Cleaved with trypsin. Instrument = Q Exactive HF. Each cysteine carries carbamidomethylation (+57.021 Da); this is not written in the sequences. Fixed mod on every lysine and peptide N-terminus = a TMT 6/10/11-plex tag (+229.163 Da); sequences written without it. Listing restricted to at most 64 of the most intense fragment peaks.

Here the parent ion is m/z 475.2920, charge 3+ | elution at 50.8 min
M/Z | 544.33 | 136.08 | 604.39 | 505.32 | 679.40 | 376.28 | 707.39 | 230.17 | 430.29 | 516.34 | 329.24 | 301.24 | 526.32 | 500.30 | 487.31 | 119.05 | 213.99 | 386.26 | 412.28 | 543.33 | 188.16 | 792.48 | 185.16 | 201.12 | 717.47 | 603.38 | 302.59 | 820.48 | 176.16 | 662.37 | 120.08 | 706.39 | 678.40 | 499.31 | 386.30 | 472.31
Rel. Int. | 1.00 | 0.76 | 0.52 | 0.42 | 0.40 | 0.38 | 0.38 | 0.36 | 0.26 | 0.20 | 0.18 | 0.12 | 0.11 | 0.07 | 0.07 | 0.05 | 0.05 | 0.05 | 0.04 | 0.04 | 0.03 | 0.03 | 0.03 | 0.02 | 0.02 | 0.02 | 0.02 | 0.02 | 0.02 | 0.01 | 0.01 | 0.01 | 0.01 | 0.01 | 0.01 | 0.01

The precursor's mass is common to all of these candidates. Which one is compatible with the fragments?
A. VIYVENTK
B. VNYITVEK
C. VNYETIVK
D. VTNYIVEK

D fits best. Number of matched b and y ions: 2 for A, 5 for B, 2 for C and 9 for D.

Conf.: near certain, 99%
Peak annotations: imm Y at 136.08, tag ion at 230.17, a1 at 301.24, b1 at 329.24, y1 at 376.28, b2-18 at 412.28, b2 at 430.29, y2-18 at 487.31, y2 at 505.32, a3 at 516.34, b3-18 at 526.32, b3 at 544.33, y3 at 604.39, a4 at 679.40, b4 at 707.39, y4 at 717.47, a5 at 792.48, b5 at 820.48